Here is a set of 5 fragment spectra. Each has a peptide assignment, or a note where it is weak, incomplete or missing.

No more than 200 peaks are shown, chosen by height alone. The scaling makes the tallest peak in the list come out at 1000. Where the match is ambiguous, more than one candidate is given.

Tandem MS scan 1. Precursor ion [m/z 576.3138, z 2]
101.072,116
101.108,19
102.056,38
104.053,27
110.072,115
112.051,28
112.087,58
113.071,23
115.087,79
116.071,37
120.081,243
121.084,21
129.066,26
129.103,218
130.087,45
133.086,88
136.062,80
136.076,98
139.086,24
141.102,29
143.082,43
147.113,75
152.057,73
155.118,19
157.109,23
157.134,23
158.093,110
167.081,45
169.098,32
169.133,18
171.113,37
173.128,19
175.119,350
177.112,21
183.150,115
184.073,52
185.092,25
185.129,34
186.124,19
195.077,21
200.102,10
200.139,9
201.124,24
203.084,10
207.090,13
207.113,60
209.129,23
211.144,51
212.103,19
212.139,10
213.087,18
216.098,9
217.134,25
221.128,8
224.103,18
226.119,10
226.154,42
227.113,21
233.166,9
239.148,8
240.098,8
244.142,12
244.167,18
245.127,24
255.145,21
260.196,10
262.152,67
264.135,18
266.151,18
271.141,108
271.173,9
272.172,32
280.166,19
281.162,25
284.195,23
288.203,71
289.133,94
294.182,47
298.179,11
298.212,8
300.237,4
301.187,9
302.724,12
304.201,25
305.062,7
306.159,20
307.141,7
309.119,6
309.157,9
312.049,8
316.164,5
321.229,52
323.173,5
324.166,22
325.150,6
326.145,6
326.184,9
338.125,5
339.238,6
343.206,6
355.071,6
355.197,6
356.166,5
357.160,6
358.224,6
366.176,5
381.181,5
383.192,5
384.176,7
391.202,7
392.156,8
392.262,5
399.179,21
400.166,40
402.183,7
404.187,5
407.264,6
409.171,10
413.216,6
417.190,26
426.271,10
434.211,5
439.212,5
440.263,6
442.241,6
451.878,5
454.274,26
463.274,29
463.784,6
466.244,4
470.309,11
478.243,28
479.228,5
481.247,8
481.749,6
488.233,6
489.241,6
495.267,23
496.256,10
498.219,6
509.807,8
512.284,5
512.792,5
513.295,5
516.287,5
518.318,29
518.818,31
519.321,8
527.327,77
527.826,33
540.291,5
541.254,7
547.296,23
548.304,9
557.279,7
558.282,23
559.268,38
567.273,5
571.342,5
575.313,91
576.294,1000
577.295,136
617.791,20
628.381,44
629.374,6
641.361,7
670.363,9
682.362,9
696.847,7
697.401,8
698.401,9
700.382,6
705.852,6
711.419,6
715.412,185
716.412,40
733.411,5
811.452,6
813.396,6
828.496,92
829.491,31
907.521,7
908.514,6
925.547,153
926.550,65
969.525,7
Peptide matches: {"KPLSGTLS[Phospho]IR": "80%", "KPLSGT[Phospho]LSIR": "20%"}
Assignments (top candidate): 101.108 a1, 112.087 imm. R-NH3, 157.109 y1-H2O, 158.093 y1-NH3, 175.119 y1, 209.129 b2-NH3, 226.154 b2, 271.173 y2-NH3, 288.203 y2, 321.229 b3-H2O, 339.238 b3, 355.197 internal PLSG, 426.271 b4, 440.263 b9-H3PO4^2, 463.274 y9-H3PO4^2, 470.309 y4-H3PO4, 527.327 precursor-H3PO4^2, 527.826 precursor-H3PO4^2 iso1, 628.381 y6-H3PO4, 715.412 y7-H3PO4, 716.412 y7-H3PO4 iso1, 813.396 y7, 828.496 y8-H3PO4, 925.547 y9-H3PO4, 926.550 y9-H3PO4 iso1

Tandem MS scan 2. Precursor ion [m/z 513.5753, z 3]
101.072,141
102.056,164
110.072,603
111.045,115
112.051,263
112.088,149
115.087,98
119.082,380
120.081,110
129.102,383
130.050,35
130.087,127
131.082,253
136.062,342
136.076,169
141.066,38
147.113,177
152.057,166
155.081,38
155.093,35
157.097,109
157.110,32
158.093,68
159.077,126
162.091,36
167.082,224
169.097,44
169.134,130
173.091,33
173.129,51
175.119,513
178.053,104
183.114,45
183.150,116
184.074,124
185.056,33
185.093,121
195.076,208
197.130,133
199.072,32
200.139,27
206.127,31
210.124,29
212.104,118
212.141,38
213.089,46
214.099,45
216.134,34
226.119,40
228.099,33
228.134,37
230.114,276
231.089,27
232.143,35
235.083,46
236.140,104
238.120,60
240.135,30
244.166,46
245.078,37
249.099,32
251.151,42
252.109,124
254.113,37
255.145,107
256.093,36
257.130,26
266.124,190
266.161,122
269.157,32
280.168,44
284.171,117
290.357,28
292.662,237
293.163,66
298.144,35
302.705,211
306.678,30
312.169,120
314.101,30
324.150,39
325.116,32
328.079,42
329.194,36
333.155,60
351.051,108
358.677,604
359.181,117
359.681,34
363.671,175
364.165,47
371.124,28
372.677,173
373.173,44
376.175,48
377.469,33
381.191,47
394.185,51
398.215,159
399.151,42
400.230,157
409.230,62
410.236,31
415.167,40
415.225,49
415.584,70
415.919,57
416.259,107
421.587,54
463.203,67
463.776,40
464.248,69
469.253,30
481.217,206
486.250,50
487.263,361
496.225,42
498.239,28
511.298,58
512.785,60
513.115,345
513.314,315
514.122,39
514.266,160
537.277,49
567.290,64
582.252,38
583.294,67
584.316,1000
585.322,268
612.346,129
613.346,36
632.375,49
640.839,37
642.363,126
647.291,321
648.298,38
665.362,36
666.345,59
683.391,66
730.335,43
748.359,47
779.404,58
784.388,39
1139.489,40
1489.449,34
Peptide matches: {"HQQSPS[Phospho]PLPSAGPR": "95%"}
Mass error: +0.1 ppm
Assignments: 101.072 imm. Q, 110.072 imm. H, 112.088 imm. R-NH3, 157.110 y1-H2O, 158.093 y1-NH3, 175.119 y1, 226.119 internal AGP, 249.099 b2-NH3, 255.145 y2-NH3, 266.124 b2, 292.662 y6^2, 293.163 y6^2 iso1, 312.169 y3-NH3, 324.150 b6-H3PO4^2, 329.194 y3, 372.677 b7-H3PO4^2, 376.175 b3-H2O, 394.185 b3, 400.230 y4, 463.203 b4-H2O, 469.253 y5-H2O, 481.217 b4, 487.263 y5, 567.290 y6-NH3, 584.316 y6, 585.322 y6 iso1, 647.291 b6-H3PO4, 648.298 b6-H3PO4 iso1, 1139.489 b10

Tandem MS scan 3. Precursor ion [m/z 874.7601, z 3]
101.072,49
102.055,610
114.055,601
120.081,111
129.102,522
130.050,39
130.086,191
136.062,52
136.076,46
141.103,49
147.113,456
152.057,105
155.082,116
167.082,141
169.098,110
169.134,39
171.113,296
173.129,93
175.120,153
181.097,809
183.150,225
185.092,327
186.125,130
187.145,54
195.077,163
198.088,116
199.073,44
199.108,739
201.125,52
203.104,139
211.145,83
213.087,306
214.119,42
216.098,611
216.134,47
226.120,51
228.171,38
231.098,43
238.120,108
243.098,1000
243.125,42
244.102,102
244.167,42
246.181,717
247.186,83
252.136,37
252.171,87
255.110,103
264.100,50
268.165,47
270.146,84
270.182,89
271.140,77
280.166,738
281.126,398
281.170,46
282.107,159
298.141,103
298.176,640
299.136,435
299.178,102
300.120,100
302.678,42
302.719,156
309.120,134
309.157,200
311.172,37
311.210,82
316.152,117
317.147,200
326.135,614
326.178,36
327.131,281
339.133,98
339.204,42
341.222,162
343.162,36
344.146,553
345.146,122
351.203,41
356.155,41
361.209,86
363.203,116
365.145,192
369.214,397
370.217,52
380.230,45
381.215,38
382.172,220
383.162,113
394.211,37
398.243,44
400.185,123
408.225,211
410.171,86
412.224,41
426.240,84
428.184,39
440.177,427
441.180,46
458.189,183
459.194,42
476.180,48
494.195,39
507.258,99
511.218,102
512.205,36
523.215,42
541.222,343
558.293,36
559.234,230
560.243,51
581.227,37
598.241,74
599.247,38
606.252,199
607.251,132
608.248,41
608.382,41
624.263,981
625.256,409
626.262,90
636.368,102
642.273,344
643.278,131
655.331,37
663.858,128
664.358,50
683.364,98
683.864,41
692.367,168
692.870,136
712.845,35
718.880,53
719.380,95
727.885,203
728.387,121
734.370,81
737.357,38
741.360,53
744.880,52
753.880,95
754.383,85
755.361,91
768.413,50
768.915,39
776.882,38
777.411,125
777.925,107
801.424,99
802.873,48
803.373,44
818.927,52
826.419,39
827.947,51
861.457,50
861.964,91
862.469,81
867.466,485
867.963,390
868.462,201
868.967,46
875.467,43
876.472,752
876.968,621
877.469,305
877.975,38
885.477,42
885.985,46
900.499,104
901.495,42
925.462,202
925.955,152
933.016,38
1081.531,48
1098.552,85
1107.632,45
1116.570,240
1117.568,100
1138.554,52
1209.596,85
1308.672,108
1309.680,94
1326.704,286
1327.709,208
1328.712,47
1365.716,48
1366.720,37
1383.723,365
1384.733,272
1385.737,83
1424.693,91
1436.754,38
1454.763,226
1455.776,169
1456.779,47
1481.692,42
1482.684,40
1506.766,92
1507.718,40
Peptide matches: {"[Acetyl]-AETNTTIPTVAGPISEVRSS[Phospho]QDVK": "55%", "[Acetyl]-AETNTTIPTVAGPISEVRS[Phospho]SQDVK": "40%"}
Assignments (top candidate): 101.072 imm. Q, 102.055 imm. E, 114.055 b1, 129.102 y1-H2O, 130.086 y1-NH3, 147.113 y1, 226.120 internal AGP, 228.171 y2-H2O, 243.098 b2, 244.102 b2 iso1, 246.181 y2, 247.186 y2 iso1, 268.165 internal GPI, 280.166 internal PTV-H2O, 281.170 internal PTV-H2O iso1, 298.176 internal PTV, 299.136 internal TNT-H2O, 299.178 internal PTV iso1, 316.152 a3, 317.147 internal TNT, 326.135 b3-H2O, 339.204 internal AGPI, 343.162 internal QDV, 344.146 b3, 345.146 b3 iso1, 361.209 y3, 369.214 internal PTVA, 370.217 internal PTVA iso1, 440.177 b4-H2O, 441.180 b4-H2O iso1, 458.189 b4, 459.194 b4 iso1, 541.222 b5-H2O, 558.293 y5-H3PO4, 559.234 b5, 642.273 b6-H2O, 643.278 b6-H2O iso1, 663.858 y12-H3PO4^2, 664.358 y12-H3PO4^2 iso1, 692.367 y13-H3PO4^2, 692.870 y13-H3PO4^2 iso1, 712.845 y12^2, 727.885 y14-H3PO4^2, 728.387 y14-H3PO4^2 iso1, 741.360 y13^2, 755.361 b7-H2O, 777.411 y15-H3PO4^2, 801.424 y7-H3PO4, 827.947 y16-H3PO4^2, 876.472 y17-H3PO4^2, 876.968 y17-H3PO4^2 iso1, 877.469 y17-H3PO4^2 iso2, 877.975 y17-H3PO4^2 iso3, 900.499 y8-H3PO4, 901.495 y8-H3PO4 iso1, 925.462 y17^2, 933.016 y18-H3PO4^2, 1116.570 y10-H3PO4, 1117.568 y10-H3PO4 iso1, 1326.704 y12-H3PO4, 1327.709 y12-H3PO4 iso1, 1328.712 y12-H3PO4 iso2, 1383.723 y13-H3PO4, 1384.733 y13-H3PO4 iso1, 1385.737 y13-H3PO4 iso2, 1424.693 y12, 1454.763 y14-H3PO4, 1455.776 y14-H3PO4 iso1, 1456.779 y14-H3PO4 iso2, 1481.692 y13, 1482.684 y13 iso1

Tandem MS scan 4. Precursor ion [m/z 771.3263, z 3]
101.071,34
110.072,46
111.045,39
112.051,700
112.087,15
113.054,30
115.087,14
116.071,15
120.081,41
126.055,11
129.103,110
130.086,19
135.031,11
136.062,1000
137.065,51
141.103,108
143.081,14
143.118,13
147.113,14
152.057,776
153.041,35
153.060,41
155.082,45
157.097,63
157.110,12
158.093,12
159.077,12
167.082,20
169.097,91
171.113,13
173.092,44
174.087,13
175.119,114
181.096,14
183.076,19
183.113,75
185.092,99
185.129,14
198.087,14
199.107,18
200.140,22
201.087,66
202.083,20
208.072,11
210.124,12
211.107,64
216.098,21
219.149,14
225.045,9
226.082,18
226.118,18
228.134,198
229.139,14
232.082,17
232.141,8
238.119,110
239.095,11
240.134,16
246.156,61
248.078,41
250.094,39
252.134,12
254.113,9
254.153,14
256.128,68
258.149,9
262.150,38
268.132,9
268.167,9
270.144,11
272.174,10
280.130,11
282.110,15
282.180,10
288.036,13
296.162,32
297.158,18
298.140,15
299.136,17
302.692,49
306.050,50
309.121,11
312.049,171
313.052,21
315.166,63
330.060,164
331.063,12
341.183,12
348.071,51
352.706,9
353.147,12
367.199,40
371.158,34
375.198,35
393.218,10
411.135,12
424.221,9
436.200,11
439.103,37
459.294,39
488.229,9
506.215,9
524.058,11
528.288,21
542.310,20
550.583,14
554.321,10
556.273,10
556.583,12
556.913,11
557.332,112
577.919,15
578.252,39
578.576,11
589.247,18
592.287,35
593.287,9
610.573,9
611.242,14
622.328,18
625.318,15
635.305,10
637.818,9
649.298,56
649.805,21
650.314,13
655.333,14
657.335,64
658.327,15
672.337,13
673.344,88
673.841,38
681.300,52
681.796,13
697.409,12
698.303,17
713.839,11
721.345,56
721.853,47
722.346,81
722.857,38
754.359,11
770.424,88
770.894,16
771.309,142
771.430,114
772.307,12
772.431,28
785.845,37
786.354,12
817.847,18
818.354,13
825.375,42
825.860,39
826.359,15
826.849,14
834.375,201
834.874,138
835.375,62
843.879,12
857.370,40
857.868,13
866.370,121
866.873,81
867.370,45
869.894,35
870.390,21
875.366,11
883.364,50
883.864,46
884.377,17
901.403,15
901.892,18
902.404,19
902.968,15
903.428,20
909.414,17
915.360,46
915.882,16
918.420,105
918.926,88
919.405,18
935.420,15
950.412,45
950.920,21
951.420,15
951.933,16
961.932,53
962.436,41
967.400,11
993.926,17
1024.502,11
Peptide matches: {"LNSPAPGTDGRNS[Phospho]EDEGVNM[Oxidation]R": "85%", "another sequence or form": "15%"}
Mass error: +1.5 ppm
Assignments: 112.087 imm. R-NH3, 157.110 y1-H2O, 158.093 y1-NH3, 175.119 y1, 200.140 a2, 210.124 b2-H2O, 211.107 b2-NH3, 228.134 b2, 229.139 b2 iso1, 297.158 b3-H2O, 298.140 b3-NH3, 315.166 b3, 436.200 y3, 528.288 y5-CH4SO, 592.287 y5, 593.287 y5 iso1, 657.335 y6-CH4SO, 681.300 y12-H3PO4^2, 681.796 y12-H3PO4^2 iso1, 721.345 b8-NH3, 817.847 y15-H3PO4^2, 818.354 y15-H3PO4^2 iso1, 866.370 y16-H3PO4^2, 866.873 y16-H3PO4^2 iso1, 867.370 y16-H3PO4^2 iso2, 883.364 y16-CH4SO^2, 883.864 y16-CH4SO^2 iso1, 901.403 y8-CH4SO, 901.892 y17-H3PO4^2, 915.360 y16^2, 950.412 y18-H3PO4^2, 950.920 y18-H3PO4^2 iso1, 951.420 y18-H3PO4^2 iso2, 993.926 y19-H3PO4^2

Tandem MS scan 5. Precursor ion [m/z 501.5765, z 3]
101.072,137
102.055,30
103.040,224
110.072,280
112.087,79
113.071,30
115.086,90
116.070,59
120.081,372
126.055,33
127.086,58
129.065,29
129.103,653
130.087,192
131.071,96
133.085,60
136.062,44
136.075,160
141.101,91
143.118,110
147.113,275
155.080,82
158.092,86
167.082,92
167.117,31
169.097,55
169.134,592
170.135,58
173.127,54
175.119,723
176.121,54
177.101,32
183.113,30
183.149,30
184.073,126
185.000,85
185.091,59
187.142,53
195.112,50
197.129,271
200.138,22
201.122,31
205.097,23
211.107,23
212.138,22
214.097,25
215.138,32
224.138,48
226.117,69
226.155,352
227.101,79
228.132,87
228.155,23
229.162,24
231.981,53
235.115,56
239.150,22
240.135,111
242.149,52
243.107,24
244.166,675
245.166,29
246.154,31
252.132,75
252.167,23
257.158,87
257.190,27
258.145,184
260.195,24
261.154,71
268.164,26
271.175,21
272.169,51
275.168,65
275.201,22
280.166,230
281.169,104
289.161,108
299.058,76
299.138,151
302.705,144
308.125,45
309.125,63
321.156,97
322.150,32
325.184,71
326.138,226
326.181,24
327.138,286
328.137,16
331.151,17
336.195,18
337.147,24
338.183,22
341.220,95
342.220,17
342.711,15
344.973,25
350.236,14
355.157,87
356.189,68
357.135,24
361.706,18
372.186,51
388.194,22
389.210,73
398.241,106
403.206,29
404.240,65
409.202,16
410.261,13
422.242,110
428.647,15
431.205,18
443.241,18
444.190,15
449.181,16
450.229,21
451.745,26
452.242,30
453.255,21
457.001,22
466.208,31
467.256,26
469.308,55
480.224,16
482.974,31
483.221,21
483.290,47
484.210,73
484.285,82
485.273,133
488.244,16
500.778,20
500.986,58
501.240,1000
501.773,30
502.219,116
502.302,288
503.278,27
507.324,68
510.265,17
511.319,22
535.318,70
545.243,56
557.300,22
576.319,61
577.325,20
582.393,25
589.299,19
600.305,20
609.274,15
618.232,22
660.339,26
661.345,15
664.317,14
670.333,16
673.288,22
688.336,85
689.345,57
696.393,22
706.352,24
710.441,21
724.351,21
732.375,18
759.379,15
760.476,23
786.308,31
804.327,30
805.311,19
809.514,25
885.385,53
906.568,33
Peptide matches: {"QS[Phospho]IHGGFGQLGPPK": "90%"}
Mass error: -0.1 ppm
Assignments: 101.072 a1, 110.072 imm. H, 120.081 imm. F, 129.103 y1-H2O, 130.087 y1-NH3, 147.113 y1, 226.155 y2-H2O, 244.166 y2, 268.164 internal LGP, 341.220 y3, 342.220 y3 iso1, 398.241 y4, 422.242 y8^2, 511.319 y5

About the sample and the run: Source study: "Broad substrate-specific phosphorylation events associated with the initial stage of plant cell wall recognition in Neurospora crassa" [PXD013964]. Sample organism: Neurospora crassa. Enzyme used for proteolysis: trypsin. The mass spectrometer used for acquisition was Q Exactive.